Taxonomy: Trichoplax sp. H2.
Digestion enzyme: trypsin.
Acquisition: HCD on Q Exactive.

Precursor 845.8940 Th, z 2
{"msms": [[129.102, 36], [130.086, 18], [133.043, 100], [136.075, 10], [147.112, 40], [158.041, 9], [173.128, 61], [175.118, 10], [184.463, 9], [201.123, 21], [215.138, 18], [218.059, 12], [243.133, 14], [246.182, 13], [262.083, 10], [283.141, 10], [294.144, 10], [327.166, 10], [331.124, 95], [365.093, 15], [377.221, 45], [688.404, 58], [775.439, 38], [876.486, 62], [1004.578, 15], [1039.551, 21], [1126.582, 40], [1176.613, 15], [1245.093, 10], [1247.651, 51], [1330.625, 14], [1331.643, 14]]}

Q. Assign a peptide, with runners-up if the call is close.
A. SLC[+57.0215]GM[+15.9949]SYTSPTIMVK
Reliability: firm, 99%

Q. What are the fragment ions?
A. immonium C(cam) = 133.043; y8 = 876.486; a2 = 173.128; y6 = 688.404; y3 = 377.221; y1 = 147.112; y10 = 1126.582; y7 = 775.439; y1-H2O = 129.102; y9 = 1039.551; b2 = 201.123; y1-NH3 = 130.086; TI internal = 215.138; C[+57.0215]GM[+15.9949] internal = 365.093; y2 = 246.182; C[+57.0215]G internal = 218.059; immonium Y = 136.075

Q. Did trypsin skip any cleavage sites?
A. None.

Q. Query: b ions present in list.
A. b2.